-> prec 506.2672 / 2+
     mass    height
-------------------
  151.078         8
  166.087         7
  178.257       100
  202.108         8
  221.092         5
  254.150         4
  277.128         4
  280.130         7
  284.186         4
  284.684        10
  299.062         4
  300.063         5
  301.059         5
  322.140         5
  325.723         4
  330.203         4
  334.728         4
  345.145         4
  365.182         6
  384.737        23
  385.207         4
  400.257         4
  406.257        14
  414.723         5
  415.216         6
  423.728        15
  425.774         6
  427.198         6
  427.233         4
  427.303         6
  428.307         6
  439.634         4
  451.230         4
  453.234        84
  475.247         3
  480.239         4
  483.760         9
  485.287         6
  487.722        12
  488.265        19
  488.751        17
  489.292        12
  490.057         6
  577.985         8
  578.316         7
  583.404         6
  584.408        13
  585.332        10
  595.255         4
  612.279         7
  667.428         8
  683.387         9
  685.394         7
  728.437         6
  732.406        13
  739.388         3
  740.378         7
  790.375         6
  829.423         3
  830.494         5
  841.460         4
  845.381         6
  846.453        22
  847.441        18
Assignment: GTIKGQFNF
Confidence in the match: 99%
Modified residues: none | Theoretical neutral mass: 1010.5185 Da | Matched intensity: 19% | Cleavages seen: 6 of 8 | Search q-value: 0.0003 | Protein: Tuberin (TSC2, P49815) | Measured neutral mass: 1010.520 Da | Residues the ladder does not order: G1-T2, G5-Q6
Peak assignments:
846.453,b8
423.728,b8^2+
732.406,b7
585.332,b6
612.279,y5
740.378,y6
166.087,y1
280.130,y2
427.198,y3
415.216,b8-NH3^2+
414.723,b8-H2O^2+
254.150,b3-H2O
400.257,b4
427.233,y7^2+
595.255,y5-NH3
829.423,b8-NH3

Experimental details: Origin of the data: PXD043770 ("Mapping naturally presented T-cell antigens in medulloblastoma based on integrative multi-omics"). The sample was sourced from Homo sapiens. The samples were not digested with a protease. Mass spectrometer: Orbitrap Fusion Lumos. Fragmentation method: CID.